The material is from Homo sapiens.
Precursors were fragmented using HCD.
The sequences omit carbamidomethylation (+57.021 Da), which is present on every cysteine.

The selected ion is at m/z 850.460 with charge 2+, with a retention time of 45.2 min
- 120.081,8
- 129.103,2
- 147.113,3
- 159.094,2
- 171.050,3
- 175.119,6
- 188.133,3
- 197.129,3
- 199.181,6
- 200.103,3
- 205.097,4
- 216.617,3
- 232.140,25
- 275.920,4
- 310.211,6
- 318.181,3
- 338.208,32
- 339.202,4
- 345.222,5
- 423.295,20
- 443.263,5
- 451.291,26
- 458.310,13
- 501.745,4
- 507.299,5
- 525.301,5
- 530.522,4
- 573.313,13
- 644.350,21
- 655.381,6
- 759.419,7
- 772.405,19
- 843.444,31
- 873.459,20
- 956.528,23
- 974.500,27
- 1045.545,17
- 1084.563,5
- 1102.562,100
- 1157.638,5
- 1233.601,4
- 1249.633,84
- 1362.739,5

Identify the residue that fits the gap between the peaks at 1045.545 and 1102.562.
The match is glycine (G): gap 57.017, residue mass 57.021.

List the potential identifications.
[-17.0265]-QLLIFGATNWDLIGR, 99%

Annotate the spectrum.
175.12 is y1+; 232.14 is y2+; 345.22 is y3+; 458.31 is y4+; 759.42 is y6+; 873.46 is y7+; 974.50 is y8+; 1045.55 is y9+; 1102.56 is y10+; 1249.63 is y11+; 338.21 is b3+; 451.29 is b4+; 655.38 is b6+; 1084.56 is y10-H2O+; 197.13 is a2+; 310.21 is a3+; 423.30 is a4+; 205.10 is int(FG); 318.18 is int(IFG); 120.08 is Imm-F; 159.09 is Imm-W